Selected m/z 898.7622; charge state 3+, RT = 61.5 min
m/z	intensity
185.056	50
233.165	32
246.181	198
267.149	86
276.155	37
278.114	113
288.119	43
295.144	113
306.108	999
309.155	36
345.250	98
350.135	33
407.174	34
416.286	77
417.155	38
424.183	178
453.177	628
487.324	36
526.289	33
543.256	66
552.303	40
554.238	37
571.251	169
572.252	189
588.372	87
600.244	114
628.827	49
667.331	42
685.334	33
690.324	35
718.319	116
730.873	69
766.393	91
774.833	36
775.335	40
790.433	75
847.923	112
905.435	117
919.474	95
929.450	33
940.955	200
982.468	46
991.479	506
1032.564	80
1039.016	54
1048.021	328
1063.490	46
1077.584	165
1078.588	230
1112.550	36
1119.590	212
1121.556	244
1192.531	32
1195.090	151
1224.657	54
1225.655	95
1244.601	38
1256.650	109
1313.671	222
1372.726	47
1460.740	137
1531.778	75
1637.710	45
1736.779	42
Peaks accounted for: 246.18 is y2; 345.25 is y3; 416.29 is y4; 487.32 is y5; 588.37 is y6; 790.43 is y8; 919.47 is y9; 1032.56 is y10; 1119.59 is y11; 1256.65 is y12; 628.83 is y12²⁺; 1313.67 is y13; 1460.74 is y14; 730.87 is y14²⁺; 1531.78 is y15; 766.39 is y15²⁺; 847.92 is y16²⁺; 905.44 is y17²⁺; 940.96 is y18²⁺; 991.48 is y19²⁺; 1048.02 is y20²⁺; 1121.56 is y21²⁺; 1195.09 is y22²⁺; 306.11 is b2; 453.18 is b3; 600.24 is b4; 982.47 is y19-H2O²⁺; 1039.02 is y20-H2O²⁺; 1112.55 is y21-H2O²⁺; 278.11 is a2; 572.25 is a4; 267.15 is internal FF-CO; 288.12 is internal TAD; 295.14 is internal FF; 350.14 is internal ADY
Ranking:
1. SW[Dioxidation]FFLTADYAFGHSLESDTAAVVK | high, 90%
Formula: C125H176N28O39
Calculated mass: 2693.2649 Da
Intensity explained: 76%
Backbone bonds with an ion: 20 of 23
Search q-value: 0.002
Protein: ABC transporter substrate-binding protein (H16_A3660, Q0K5K4)
Location: 168-191
Organism: Cupriavidus necator

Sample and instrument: The analysed material came from Cupriavidus necator H16. Experimental condition: strain: H16 (DSM 428); genome: GCA_000009285.2; material: whole cells; setting: chemostat steady state; medium: minimal medium, ammonium limitation (fructose carbon source); dilution rate: 0.25 per hour. Cleavage enzyme: trypsin. These are HCD spectra acquired on Q Exactive HF.